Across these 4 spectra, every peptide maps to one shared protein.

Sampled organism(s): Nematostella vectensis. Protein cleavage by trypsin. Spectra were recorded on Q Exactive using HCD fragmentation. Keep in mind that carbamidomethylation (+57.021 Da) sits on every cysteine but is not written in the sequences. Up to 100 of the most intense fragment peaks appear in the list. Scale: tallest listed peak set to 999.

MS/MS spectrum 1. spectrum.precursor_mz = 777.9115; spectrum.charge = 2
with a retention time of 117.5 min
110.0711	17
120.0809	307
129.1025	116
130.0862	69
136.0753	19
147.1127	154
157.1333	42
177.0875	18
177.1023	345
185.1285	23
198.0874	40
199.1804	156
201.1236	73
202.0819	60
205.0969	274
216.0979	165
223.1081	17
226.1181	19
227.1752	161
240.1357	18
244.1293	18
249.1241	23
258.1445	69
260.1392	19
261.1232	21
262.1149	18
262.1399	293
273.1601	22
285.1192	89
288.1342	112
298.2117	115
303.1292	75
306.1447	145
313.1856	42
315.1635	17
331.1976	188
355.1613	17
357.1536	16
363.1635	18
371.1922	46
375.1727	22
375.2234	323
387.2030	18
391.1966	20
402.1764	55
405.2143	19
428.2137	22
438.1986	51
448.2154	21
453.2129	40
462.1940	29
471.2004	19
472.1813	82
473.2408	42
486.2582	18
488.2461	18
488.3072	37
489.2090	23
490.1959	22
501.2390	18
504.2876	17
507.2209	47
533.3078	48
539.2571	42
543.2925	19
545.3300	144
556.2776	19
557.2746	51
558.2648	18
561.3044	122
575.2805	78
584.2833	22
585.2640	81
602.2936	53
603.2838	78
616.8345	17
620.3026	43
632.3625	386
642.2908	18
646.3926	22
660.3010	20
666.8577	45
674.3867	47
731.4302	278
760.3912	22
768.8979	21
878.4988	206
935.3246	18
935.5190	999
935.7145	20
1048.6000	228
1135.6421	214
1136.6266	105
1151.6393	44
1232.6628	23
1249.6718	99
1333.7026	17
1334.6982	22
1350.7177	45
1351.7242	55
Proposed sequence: GFTNSLGFVSGIIDK - near certain
What each peak is: 935.52 (y9), 632.36 (y6), 177.10 (a2), 375.22 (y3), 120.08 (imm. F), 262.14 (y2), 731.43 (y7), 205.10 (b2), 1048.60 (y10), 1135.64 (y11), 878.50 (y8), 216.10 (internal TN), 227.18 (internal II), 199.18 (internal II-CO), 147.11 (y1), 306.14 (b3), 545.33 (y5), 129.10 (y1-H2O), 288.13 (b3-H2O), 1249.67 (y12), 285.12 (internal TNS-H2O), 303.13 (internal TNS), 201.12 (internal SL), 130.09 (y1-NH3), 258.14 (internal SLG), 202.08 (internal NS), 402.18 (b4-H2O), 1351.72 (y13 isotope), 602.29 (b6-H2O), 507.22 (b5), 1350.72 (y13), 666.86 (y13-H2O^2+), 620.30 (b6), 198.09 (internal TN-H2O), 488.31 (y4), 249.12 (internal FT), 489.21 (b5-H2O), 1232.66 (y12-NH3), 490.20 (b5-NH3), 1334.70 (y13-NH3 isotope), 660.30 (b7-NH3), 391.20 (internal GFVS), 405.21 (internal SLGF), 240.14 (internal SLG-H2O), 244.13 (y2-H2O), 363.16 (internal FTN), 616.83 (y12-NH3^2+), 1333.70 (y13-NH3), 315.16 (internal NSL)

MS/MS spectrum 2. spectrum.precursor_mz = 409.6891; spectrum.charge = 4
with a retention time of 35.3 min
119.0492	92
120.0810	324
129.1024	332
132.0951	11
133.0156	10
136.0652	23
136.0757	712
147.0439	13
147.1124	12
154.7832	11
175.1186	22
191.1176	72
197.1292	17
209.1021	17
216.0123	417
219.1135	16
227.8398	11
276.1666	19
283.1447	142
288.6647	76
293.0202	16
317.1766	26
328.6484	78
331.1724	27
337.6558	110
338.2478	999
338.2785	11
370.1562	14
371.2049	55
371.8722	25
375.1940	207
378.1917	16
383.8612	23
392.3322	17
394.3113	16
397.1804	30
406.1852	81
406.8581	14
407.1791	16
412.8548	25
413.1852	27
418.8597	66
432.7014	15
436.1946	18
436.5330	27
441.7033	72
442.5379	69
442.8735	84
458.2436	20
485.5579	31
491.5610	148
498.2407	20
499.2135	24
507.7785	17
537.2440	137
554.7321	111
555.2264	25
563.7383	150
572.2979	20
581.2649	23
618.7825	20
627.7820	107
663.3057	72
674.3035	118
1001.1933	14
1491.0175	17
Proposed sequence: YFAKEDAHHTCTR - near certain
What each peak is: 136.08 (imm. Y), 120.08 (imm. F), 563.74 (y9^2+), 491.56 (y12^3+), 283.14 (a2), 537.24 (y4), 674.30 (y5), 554.73 (y9-H2O^2+), 337.66 (y5^2+), 627.78 (y10^2+), 442.87 (y11^3+ isotope), 406.19 (y6^2+), 328.65 (y5-H2O^2+), 441.70 (y7^2+), 663.31 (y11^2+), 191.12 (internal FA-CO), 442.54 (y11^3+), 418.86 (y10^3+), 397.18 (y6-H2O^2+), 555.23 (y9-NH3^2+), 499.21 (y8^2+), 175.12 (y1), 618.78 (y10-H2O^2+), 276.17 (y2), 436.19 (y3), 209.10 (internal AH), 219.11 (internal FA), 432.70 (y7-H2O^2+)

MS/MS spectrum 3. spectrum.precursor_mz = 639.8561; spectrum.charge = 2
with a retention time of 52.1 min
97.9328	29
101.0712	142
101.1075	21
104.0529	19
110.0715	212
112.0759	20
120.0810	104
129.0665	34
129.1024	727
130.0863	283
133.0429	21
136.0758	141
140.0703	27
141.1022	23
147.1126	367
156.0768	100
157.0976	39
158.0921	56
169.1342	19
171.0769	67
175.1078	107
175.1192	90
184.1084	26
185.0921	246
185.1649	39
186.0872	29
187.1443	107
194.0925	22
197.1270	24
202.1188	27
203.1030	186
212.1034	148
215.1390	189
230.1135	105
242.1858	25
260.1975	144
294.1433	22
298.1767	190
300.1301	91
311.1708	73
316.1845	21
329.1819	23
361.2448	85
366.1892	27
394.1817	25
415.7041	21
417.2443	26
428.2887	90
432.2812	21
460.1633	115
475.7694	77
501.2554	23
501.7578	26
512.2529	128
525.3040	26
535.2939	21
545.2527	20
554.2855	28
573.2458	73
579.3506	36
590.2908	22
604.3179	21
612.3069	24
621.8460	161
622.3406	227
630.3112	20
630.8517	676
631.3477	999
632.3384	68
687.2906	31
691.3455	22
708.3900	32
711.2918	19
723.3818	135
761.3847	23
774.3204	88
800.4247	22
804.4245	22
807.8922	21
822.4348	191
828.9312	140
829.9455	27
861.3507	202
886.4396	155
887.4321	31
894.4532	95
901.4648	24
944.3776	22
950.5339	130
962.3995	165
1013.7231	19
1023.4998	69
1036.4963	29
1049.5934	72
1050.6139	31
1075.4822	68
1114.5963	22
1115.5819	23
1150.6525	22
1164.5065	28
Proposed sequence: QTVKNEFATLK - near certain
What each peak is: 631.35 (precursor-NH3^2+), 129.10 (y1-H2O), 630.85 (precursor-H2O^2+), 147.11 (y1), 130.09 (y1-NH3), 822.43 (y7), 215.14 (internal TL), 212.10 (b2-H2O), 260.20 (y2), 101.07 (a1), 950.53 (y8), 187.14 (internal TL-CO), 230.11 (b2), 120.08 (imm. F), 361.24 (y3), 475.77 (y8^2+), 311.17 (b3-H2O), 1049.59 (y9), 579.35 (y5), 708.39 (y6), 202.12 (a2), 501.76 (b9-H2O^2+ isotope), 525.30 (y9^2+), 242.19 (y2-H2O), 197.13 (internal TL-H2O), 1115.58 (b10-NH3), 501.26 (b9-H2O^2+), 329.18 (b3), 1114.60 (b10-H2O), 1150.65 (y10), 804.42 (y7-H2O), 415.70 (b7-NH3^2+), 432.28 (y4), 101.11 (imm. K)

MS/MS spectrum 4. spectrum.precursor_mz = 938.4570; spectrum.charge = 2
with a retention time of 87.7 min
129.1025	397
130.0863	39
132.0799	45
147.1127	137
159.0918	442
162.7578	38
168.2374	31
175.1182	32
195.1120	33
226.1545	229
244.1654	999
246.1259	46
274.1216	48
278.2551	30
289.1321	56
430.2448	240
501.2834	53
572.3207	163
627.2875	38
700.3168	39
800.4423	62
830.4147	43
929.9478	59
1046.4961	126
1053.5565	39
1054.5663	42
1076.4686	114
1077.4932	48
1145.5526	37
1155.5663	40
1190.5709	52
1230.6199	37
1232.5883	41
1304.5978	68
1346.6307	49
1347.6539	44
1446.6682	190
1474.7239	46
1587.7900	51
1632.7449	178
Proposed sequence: KCLQNSVMDIDAAWPK - near certain
What each peak is: 244.17 (y2), 159.09 (imm. W), 129.10 (y1-H2O), 430.24 (y3), 226.15 (y2-H2O), 1446.67 (b13), 1632.74 (b14), 572.32 (y5), 147.11 (y1), 1046.50 (y9), 1076.47 (b9), 1304.60 (b11), 800.44 (y7), 929.95 (precursor-NH3^2+), 289.13 (b2), 501.28 (y4), 1587.79 (y14), 1346.63 (y12), 274.12 (internal CL), 246.13 (internal CL-CO), 1474.72 (y13), 830.41 (b7), 1232.59 (y11), 130.09 (y1-NH3), 627.29 (b5-NH3), 1145.55 (y10)

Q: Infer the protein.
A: Uncharacterized protein (NEMVEDRAFT_v1g247512, A7SUN8).

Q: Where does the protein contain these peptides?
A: GFTNSLGFVSGIIDK (64-78), QTVKNEFATLK (164-174), KCLQNSVMDIDAAWPK (191-206), YFAKEDAHHTCTR (386-398).

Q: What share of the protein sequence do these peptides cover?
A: Covered: 55 of 450 residues = 12%.